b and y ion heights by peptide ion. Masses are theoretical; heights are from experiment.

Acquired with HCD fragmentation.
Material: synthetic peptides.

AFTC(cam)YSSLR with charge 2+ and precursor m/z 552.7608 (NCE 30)
175.119 | 9 = y1; 219.113 | 26 = b2; 288.203 | 2 = y2
320.160 | 9 = b3; 375.235 | 8 = y3; 393.184 | 10 = y6^2
443.708 | 11 = y7^2; 462.267 | 34 = y4; 517.242 | 2 = y8^2
625.330 | 66 = y5; 785.361 | 57 = y6; 886.409 | 100 = y7

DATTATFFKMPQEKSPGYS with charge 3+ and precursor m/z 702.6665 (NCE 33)
106.050 | 27 = y1; 187.071 | 69 = b2; 269.113 | 22 = y2
288.119 | 42 = b3; 326.135 | 9 = y3; 389.167 | 5 = b4
423.187 | 100 = y4; 460.204 | 8 = b5; 496.738 | 39 = y9^2
510.219 | 29 = y5; 562.258 | 9 = y10^2; 626.306 | 16 = y11^2
638.314 | 27 = y6; 699.840 | 15 = y12^2; 767.357 | 20 = y7
773.374 | 17 = y13^2; 823.898 | 27 = y14^2; 859.416 | 28 = y15^2
895.416 | 6 = y8; 909.940 | 14 = y16^2; 960.464 | 5 = y17^2
992.468 | 76 = y9; 1114.524 | 8 = b10; 1123.509 | 24 = y10
1251.604 | 8 = y11

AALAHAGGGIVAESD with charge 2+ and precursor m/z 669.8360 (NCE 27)
134.045 | 31 = y1; 221.077 | 81 = y2; 256.166 | 18 = b3
350.119 | 15 = y3; 410.227 | 13 = b10^2; 459.761 | 43 = b11^2
495.280 | 39 = b12^2; 603.317 | 20 = b14^2; 706.363 | 20 = b9
819.447 | 75 = b10; 918.516 | 100 = b11; 989.553 | 61 = b12
1118.595 | 38 = b13

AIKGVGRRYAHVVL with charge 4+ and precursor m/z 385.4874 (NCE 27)
132.102 | 15 = y1; 185.128 | 3 = b2; 231.170 | 3 = y2
358.217 | 1 = b10^3; 403.904 | 47 = b11^3; 436.926 | 12 = b12^3
452.274 | 1 = y12^3; 469.949 | 2 = b13^3; 489.968 | 1 = y13^3
501.304 | 1 = b9^2; 536.822 | 1 = b10^2; 605.352 | 100 = b11^2
613.859 | 1 = y11^2; 654.886 | 18 = b12^2; 677.907 | 1 = y12^2
1072.637 | 1 = b10

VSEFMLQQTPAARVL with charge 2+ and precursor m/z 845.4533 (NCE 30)
132.102 | 2 = y1; 187.108 | 10 = b2; 316.150 | 17 = b3
387.271 | 13 = y3; 428.256 | 2 = y8^2; 458.309 | 9 = y4
463.219 | 18 = b4; 529.346 | 5 = y5; 594.259 | 9 = b5
626.398 | 100 = y6; 707.343 | 10 = b6; 727.446 | 49 = y7
835.402 | 4 = b7; 855.505 | 55 = y8; 983.563 | 67 = y9
1064.508 | 4 = b9; 1096.647 | 48 = y10; 1227.688 | 22 = y11
1374.756 | 8 = y12

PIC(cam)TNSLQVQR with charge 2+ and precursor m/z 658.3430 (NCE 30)
175.119 | 17 = y1; 211.144 | 35 = b2; 303.178 | 9 = y2
371.175 | 25 = b3; 402.246 | 9 = y3; 472.222 | 5 = b4
530.305 | 13 = y4; 553.275 | 10 = y9^2; 643.389 | 8 = y5
673.297 | 3 = b6; 730.421 | 17 = y6; 786.381 | 3 = b7
844.464 | 22 = y7; 914.440 | 8 = b8; 945.511 | 39 = y8
1105.542 | 100 = y9; 1218.626 | 13 = y10

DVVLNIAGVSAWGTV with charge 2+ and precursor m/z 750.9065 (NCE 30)
118.086 | 12 = y1; 215.103 | 77 = b2; 219.134 | 51 = y2
314.171 | 100 = b3; 427.255 | 28 = b4; 462.235 | 29 = y4
541.298 | 38 = b5; 654.382 | 45 = b6; 782.441 | 23 = b8
881.509 | 18 = b9

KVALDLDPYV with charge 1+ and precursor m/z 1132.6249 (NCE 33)
228.171 | 5 = b2; 281.150 | 6 = y2; 299.208 | 9 = b3
378.202 | 27 = y3; 412.292 | 14 = b4; 493.229 | 4 = y4
527.319 | 31 = b5; 640.403 | 23 = b6; 755.430 | 100 = b7
852.483 | 2 = b8; 1015.546 | 7 = b9

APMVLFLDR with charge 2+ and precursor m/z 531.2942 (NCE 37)
169.097 | 39 = b2; 175.119 | 56 = y1; 290.146 | 5 = y2
300.138 | 20 = b3; 399.206 | 8 = b4; 403.230 | 11 = y3
495.776 | 6 = y8^2; 550.298 | 51 = y4; 663.382 | 100 = y5
762.451 | 92 = y6; 772.443 | 1 = b7; 893.491 | 86 = y7
990.544 | 7 = y8

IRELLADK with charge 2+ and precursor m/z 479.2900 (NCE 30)
147.113 | 58 = y1; 262.140 | 41 = y2; 270.192 | 5 = b2
333.177 | 21 = y3; 348.724 | 1 = b6^2; 399.235 | 8 = b3
422.748 | 3 = y7^2; 446.261 | 3 = y4; 512.319 | 22 = b4
559.345 | 4 = y5; 625.403 | 44 = b5; 688.388 | 6 = y6
696.440 | 54 = b6; 811.467 | 100 = b7

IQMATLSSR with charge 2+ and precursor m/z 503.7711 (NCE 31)
175.119 | 2 = y1; 242.150 | 36 = b2; 262.151 | 2 = y2
317.680 | 1 = y6^2; 349.183 | 7 = y3; 373.190 | 4 = b3
444.228 | 1 = b4; 462.267 | 7 = y4; 563.315 | 17 = y5
634.352 | 30 = y6; 765.392 | 100 = y7; 893.451 | 9 = y8